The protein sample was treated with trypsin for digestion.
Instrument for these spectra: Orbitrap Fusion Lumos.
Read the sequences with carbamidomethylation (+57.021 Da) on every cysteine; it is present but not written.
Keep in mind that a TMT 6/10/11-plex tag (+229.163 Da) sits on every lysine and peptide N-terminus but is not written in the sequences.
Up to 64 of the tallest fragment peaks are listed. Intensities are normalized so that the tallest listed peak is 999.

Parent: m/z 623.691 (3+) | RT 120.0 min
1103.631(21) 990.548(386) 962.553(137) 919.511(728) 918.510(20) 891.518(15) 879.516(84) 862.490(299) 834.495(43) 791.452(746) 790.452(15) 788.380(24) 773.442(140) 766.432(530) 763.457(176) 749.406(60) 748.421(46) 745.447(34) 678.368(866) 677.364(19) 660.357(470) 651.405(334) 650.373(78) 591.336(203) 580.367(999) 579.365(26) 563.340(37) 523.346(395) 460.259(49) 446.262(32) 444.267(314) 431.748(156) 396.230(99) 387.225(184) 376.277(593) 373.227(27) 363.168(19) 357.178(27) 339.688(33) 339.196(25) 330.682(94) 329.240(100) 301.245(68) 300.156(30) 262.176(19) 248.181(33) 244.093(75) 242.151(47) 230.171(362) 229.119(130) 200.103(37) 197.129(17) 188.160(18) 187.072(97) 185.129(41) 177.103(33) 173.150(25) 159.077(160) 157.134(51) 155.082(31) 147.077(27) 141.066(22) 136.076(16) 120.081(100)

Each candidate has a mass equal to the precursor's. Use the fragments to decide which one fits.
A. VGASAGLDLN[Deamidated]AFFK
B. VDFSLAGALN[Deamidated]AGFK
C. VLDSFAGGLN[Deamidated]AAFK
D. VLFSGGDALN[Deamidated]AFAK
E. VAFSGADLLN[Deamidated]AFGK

It is B, VDFSLAGALN[Deamidated]AGFK.

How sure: secure
Labelled peaks:
imm. F: 120.081
internal-LA-CO: 157.134
internal-N[Deamidated]A-CO: 159.077
internal-LA: 185.129
internal-N[Deamidated]A: 187.072
internal-AGA: 200.103
internal-LN[Deamidated]: 229.119
intact tag: 230.171
internal-LAG: 242.151
internal-N[Deamidated]AG: 244.093
y2²⁺: 262.176
internal-ALN[Deamidated]: 300.156
a1: 301.245
b1: 329.240
internal-GALN[Deamidated]: 357.178
y1: 376.277
y6-NH3²⁺: 431.748
b2: 444.267
y2: 523.346
a3: 563.340
y3: 580.367
b3: 591.336
a4: 650.373
y4: 651.405
b4-H2O: 660.357
b4: 678.368
y5-NH3: 749.406
a5: 763.457
y5: 766.432
b5-H2O: 773.442
b5: 791.452
a6: 834.495
b6: 862.490
y6: 879.516
a7: 891.518
b7: 919.511
a8: 962.553
b8: 990.548
b9: 1103.631